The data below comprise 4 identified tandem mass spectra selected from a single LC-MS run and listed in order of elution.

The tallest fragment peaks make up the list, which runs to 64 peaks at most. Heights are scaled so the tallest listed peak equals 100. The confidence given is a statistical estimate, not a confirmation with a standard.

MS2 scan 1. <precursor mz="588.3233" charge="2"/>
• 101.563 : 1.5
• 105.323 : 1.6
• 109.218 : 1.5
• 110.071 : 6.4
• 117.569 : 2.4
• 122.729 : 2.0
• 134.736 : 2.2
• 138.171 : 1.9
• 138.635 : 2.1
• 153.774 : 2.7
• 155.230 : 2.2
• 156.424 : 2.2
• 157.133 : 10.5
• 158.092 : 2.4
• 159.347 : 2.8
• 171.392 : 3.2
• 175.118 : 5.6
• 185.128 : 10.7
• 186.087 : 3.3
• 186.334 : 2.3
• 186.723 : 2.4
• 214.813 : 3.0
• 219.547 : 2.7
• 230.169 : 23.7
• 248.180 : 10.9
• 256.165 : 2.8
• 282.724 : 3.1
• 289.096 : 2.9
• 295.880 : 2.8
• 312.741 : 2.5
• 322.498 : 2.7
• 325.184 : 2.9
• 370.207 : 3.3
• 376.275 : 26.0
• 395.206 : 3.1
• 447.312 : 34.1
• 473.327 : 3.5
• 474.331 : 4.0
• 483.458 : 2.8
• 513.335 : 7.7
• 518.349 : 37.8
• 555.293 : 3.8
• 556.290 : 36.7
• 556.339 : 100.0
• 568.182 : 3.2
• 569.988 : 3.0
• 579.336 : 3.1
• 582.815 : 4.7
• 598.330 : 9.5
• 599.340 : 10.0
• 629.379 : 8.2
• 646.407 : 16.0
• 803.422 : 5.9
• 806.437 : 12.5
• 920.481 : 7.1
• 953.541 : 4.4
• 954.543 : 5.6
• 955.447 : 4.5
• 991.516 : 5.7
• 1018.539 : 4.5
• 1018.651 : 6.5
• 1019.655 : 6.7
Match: ALANC[Carbamidomethyl]QAAK[TMT6plex] (firm)
Modified residues: carbamidomethylation on C5 and a TMT 6/10/11-plex tag on K9; Molecular formula: C46[13C]4H87N14[15N]O15S; Calculated mass: 1174.6331 Da; Precursor mass error: -0.9 ppm; Bond coverage: 7 of 8
Annotation:
• 101.563 : 1.5 unassigned
• 105.323 : 1.6 unassigned
• 109.218 : 1.5 unassigned
• 110.071 : 6.4 unassigned
• 117.569 : 2.4 unassigned
• 122.729 : 2.0 unassigned
• 134.736 : 2.2 unassigned
• 138.171 : 1.9 unassigned
• 138.635 : 2.1 unassigned
• 153.774 : 2.7 unassigned
• 155.230 : 2.2 unassigned
• 156.424 : 2.2 unassigned
• 157.133 : 10.5 a2+
• 158.092 : 2.4 unassigned
• 159.347 : 2.8 unassigned
• 171.392 : 3.2 unassigned
• 175.118 : 5.6 unassigned
• 185.128 : 10.7 b2+
• 186.087 : 3.3 unassigned
• 186.334 : 2.3 unassigned
• 186.723 : 2.4 unassigned
• 214.813 : 3.0 unassigned
• 219.547 : 2.7 unassigned
• 230.169 : 23.7 intact tag
• 248.180 : 10.9 unassigned
• 256.165 : 2.8 b3+
• 282.724 : 3.1 unassigned
• 289.096 : 2.9 unassigned
• 295.880 : 2.8 unassigned
• 312.741 : 2.5 unassigned
• 322.498 : 2.7 unassigned
• 325.184 : 2.9 unassigned
• 370.207 : 3.3 b4+
• 376.275 : 26.0 y1+
• 395.206 : 3.1 y5-NH3++
• 447.312 : 34.1 y2+
• 473.327 : 3.5 unassigned
• 474.331 : 4.0 unassigned
• 483.458 : 2.8 unassigned
• 513.335 : 7.7 unassigned
• 518.349 : 37.8 y3+
• 555.293 : 3.8 unassigned
• 556.290 : 36.7 unassigned
• 556.339 : 100.0 unassigned
• 568.182 : 3.2 unassigned
• 569.988 : 3.0 unassigned
• 579.336 : 3.1 unassigned
• 582.815 : 4.7 unassigned
• 598.330 : 9.5 unassigned
• 599.340 : 10.0 unassigned
• 629.379 : 8.2 y4-NH3+
• 646.407 : 16.0 y4+
• 803.422 : 5.9 unassigned
• 806.437 : 12.5 y5+
• 920.481 : 7.1 y6+
• 953.541 : 4.4 unassigned
• 954.543 : 5.6 unassigned
• 955.447 : 4.5 unassigned
• 991.516 : 5.7 y7+
• 1018.539 : 4.5 unassigned
• 1018.651 : 6.5 unassigned
• 1019.655 : 6.7 unassigned

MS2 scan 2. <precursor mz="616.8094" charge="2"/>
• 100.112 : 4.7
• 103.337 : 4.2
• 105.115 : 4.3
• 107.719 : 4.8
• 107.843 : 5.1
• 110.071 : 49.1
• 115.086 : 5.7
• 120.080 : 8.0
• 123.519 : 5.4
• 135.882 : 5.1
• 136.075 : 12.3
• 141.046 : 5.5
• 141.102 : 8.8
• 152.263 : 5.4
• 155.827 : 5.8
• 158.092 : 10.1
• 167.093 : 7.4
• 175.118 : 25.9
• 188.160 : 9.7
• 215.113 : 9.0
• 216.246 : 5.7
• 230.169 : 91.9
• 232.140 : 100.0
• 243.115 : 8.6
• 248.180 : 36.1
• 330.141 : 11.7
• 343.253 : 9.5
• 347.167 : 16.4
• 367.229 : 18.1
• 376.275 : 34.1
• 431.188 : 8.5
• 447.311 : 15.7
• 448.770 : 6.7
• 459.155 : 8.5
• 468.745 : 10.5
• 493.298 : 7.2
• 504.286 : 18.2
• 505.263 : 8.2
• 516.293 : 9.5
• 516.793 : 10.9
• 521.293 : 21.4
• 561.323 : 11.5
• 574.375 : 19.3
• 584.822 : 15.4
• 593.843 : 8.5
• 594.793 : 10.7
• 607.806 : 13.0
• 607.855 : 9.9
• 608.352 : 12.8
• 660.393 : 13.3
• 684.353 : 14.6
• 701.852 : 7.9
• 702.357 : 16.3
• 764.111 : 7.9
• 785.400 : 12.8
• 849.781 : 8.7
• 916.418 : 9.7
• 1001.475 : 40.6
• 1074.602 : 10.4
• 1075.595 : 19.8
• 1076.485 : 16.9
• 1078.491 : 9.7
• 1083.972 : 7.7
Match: [TMT6plex]-SGFYTTN[Deamidated]GR (firm)
Modified residues: a TMT 6/10/11-plex tag on the N-terminus and deamidation on N7; Molecular formula: C51[13C]4H82N13[15N]O18; Calculated mass: 1231.6036 Da; Precursor mass error: +0.5 ppm; Bond coverage: 7 of 8
Annotation:
• 100.112 : 4.7 unassigned
• 103.337 : 4.2 unassigned
• 105.115 : 4.3 unassigned
• 107.719 : 4.8 unassigned
• 107.843 : 5.1 unassigned
• 110.071 : 49.1 unassigned
• 115.086 : 5.7 unassigned
• 120.080 : 8.0 immonium F
• 123.519 : 5.4 unassigned
• 135.882 : 5.1 unassigned
• 136.075 : 12.3 immonium Y
• 141.046 : 5.5 unassigned
• 141.102 : 8.8 unassigned
• 152.263 : 5.4 unassigned
• 155.827 : 5.8 unassigned
• 158.092 : 10.1 y1-NH3+
• 167.093 : 7.4 unassigned
• 175.118 : 25.9 y1+
• 188.160 : 9.7 unassigned
• 215.113 : 9.0 y2-NH3+
• 216.246 : 5.7 unassigned
• 230.169 : 91.9 intact tag
• 232.140 : 100.0 y2+
• 243.115 : 8.6 unassigned
• 248.180 : 36.1 unassigned
• 330.141 : 11.7 y3-NH3+
• 343.253 : 9.5 unassigned
• 347.167 : 16.4 y3+
• 367.229 : 18.1 unassigned
• 376.275 : 34.1 unassigned
• 431.188 : 8.5 y4-NH3+
• 447.311 : 15.7 unassigned
• 448.770 : 6.7 unassigned
• 459.155 : 8.5 unassigned
• 468.745 : 10.5 unassigned
• 493.298 : 7.2 a3+
• 504.286 : 18.2 unassigned
• 505.263 : 8.2 unassigned
• 516.293 : 9.5 unassigned
• 516.793 : 10.9 unassigned
• 521.293 : 21.4 b3+
• 561.323 : 11.5 unassigned
• 574.375 : 19.3 unassigned
• 584.822 : 15.4 unassigned
• 593.843 : 8.5 unassigned
• 594.793 : 10.7 unassigned
• 607.806 : 13.0 precursor-H2O++
• 607.855 : 9.9 unassigned
• 608.352 : 12.8 unassigned
• 660.393 : 13.3 unassigned
• 684.353 : 14.6 b4+
• 701.852 : 7.9 unassigned
• 702.357 : 16.3 unassigned
• 764.111 : 7.9 unassigned
• 785.400 : 12.8 b5+
• 849.781 : 8.7 unassigned
• 916.418 : 9.7 y8+
• 1001.475 : 40.6 b7+
• 1074.602 : 10.4 unassigned
• 1075.595 : 19.8 unassigned
• 1076.485 : 16.9 unassigned
• 1078.491 : 9.7 unassigned
• 1083.972 : 7.7 unassigned

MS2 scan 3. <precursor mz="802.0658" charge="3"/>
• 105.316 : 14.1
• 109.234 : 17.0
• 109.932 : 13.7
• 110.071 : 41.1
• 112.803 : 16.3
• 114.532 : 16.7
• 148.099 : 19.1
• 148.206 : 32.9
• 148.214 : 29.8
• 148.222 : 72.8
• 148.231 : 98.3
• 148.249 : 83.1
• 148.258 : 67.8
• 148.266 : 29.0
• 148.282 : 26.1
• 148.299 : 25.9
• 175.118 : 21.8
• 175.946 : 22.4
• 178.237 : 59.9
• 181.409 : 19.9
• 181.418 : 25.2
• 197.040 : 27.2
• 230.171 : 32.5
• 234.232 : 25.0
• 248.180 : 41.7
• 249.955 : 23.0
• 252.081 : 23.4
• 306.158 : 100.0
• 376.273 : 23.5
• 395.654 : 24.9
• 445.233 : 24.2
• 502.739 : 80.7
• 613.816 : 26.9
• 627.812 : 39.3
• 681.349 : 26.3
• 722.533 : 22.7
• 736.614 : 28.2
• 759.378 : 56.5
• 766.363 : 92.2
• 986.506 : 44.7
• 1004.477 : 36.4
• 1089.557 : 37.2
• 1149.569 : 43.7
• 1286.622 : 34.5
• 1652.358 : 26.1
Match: [TMT6plex]-HGEQHEGLHYNIPLQDMR picked at isotope +1 (firm)
Modified residues: a TMT 6/10/11-plex tag on the N-terminus; Molecular formula: C101[13C]4H160N31[15N]O31S; Calculated mass: 2402.1753 Da; Bond coverage: 9 of 17
Annotation:
• 105.316 : 14.1 unassigned
• 109.234 : 17.0 unassigned
• 109.932 : 13.7 unassigned
• 110.071 : 41.1 immonium H
• 112.803 : 16.3 unassigned
• 114.532 : 16.7 unassigned
• 148.099 : 19.1 unassigned
• 148.206 : 32.9 unassigned
• 148.214 : 29.8 unassigned
• 148.222 : 72.8 unassigned
• 148.231 : 98.3 unassigned
• 148.249 : 83.1 unassigned
• 148.258 : 67.8 unassigned
• 148.266 : 29.0 unassigned
• 148.282 : 26.1 unassigned
• 148.299 : 25.9 unassigned
• 175.118 : 21.8 y1+
• 175.946 : 22.4 unassigned
• 178.237 : 59.9 unassigned
• 181.409 : 19.9 unassigned
• 181.418 : 25.2 unassigned
• 197.040 : 27.2 unassigned
• 230.171 : 32.5 intact tag
• 234.232 : 25.0 unassigned
• 248.180 : 41.7 unassigned
• 249.955 : 23.0 unassigned
• 252.081 : 23.4 unassigned
• 306.158 : 100.0 y2+
• 376.273 : 23.5 unassigned
• 395.654 : 24.9 unassigned
• 445.233 : 24.2 unassigned
• 502.739 : 80.7 b7++
• 613.816 : 26.9 unassigned
• 627.812 : 39.3 b9++
• 681.349 : 26.3 b4+
• 722.533 : 22.7 unassigned
• 736.614 : 28.2 unassigned
• 759.378 : 56.5 y6+
• 766.363 : 92.2 b11++
• 986.506 : 44.7 y8+
• 1004.477 : 36.4 b7+
• 1089.557 : 37.2 unassigned
• 1149.569 : 43.7 y9+
• 1286.622 : 34.5 y10+
• 1652.358 : 26.1 unassigned

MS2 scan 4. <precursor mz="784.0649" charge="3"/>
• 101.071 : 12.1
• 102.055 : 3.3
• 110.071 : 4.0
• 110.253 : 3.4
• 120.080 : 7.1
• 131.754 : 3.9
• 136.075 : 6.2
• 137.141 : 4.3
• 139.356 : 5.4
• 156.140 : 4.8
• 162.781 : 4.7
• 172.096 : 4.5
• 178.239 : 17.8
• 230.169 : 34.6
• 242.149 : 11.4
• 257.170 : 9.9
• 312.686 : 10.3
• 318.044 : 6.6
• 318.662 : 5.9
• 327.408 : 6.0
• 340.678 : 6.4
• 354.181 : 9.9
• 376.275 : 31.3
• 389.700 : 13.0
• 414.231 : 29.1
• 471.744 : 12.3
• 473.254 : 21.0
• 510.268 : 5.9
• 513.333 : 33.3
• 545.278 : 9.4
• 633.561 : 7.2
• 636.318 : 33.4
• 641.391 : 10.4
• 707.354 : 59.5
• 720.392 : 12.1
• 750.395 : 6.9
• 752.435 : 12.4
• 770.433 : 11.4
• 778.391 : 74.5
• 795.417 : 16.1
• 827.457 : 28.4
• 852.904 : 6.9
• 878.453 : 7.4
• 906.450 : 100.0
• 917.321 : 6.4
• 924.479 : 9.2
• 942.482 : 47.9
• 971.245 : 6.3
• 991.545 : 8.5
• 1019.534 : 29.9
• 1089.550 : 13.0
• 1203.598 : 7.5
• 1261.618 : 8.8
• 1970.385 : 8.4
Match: [TMT6plex]-NEYAAQLQNFN[Deamidated]GEQHK[TMT6plex] (firm)
Modified residues: a TMT 6/10/11-plex tag on the N-terminus, deamidation on N11 and a TMT 6/10/11-plex tag on K16; Molecular formula: C97[13C]8H158N26[15N]2O33; Calculated mass: 2349.1755 Da; Precursor mass error: -1.1 ppm; Bond coverage: 14 of 15
Annotation:
• 101.071 : 12.1 immonium Q
• 102.055 : 3.3 immonium E
• 110.071 : 4.0 immonium H
• 110.253 : 3.4 unassigned
• 120.080 : 7.1 immonium F
• 131.754 : 3.9 unassigned
• 136.075 : 6.2 immonium Y
• 137.141 : 4.3 unassigned
• 139.356 : 5.4 unassigned
• 156.140 : 4.8 unassigned
• 162.781 : 4.7 unassigned
• 172.096 : 4.5 unassigned
• 178.239 : 17.8 unassigned
• 230.169 : 34.6 intact tag
• 242.149 : 11.4 int(QL)
• 257.170 : 9.9 y2++
• 312.686 : 10.3 y3-NH3++
• 318.044 : 6.6 unassigned
• 318.662 : 5.9 unassigned
• 327.408 : 6.0 unassigned
• 340.678 : 6.4 unassigned
• 354.181 : 9.9 unassigned
• 376.275 : 31.3 y1+
• 389.700 : 13.0 unassigned
• 414.231 : 29.1 y5++
• 471.744 : 12.3 y6++
• 473.254 : 21.0 b2+
• 510.268 : 5.9 unassigned
• 513.333 : 33.3 y2+
• 545.278 : 9.4 y7++
• 633.561 : 7.2 unassigned
• 636.318 : 33.4 b3+
• 641.391 : 10.4 y3+
• 707.354 : 59.5 b4+
• 720.392 : 12.1 unassigned
• 750.395 : 6.9 a5+
• 752.435 : 12.4 unassigned
• 770.433 : 11.4 y4+
• 778.391 : 74.5 b5+
• 795.417 : 16.1 unassigned
• 827.457 : 28.4 y5+
• 852.904 : 6.9 unassigned
• 878.453 : 7.4 a6+
• 906.450 : 100.0 b6+
• 917.321 : 6.4 unassigned
• 924.479 : 9.2 y6-H2O+
• 942.482 : 47.9 y6+
• 971.245 : 6.3 unassigned
• 991.545 : 8.5 a7+
• 1019.534 : 29.9 b7+
• 1089.550 : 13.0 y7+
• 1203.598 : 7.5 y8+
• 1261.618 : 8.8 unassigned
• 1970.385 : 8.4 unassigned

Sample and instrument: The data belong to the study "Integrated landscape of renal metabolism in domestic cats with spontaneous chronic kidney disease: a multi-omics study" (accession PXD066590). In terms of species, the sample is from Felis catus. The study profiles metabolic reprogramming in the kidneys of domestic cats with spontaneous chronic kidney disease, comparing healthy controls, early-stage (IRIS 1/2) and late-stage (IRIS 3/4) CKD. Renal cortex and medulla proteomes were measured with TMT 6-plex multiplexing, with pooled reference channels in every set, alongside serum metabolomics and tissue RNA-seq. Recorded for this sample: material: kidney cortex. The sample was digested using trypsin. Acquisition instrument: Orbitrap Fusion Lumos.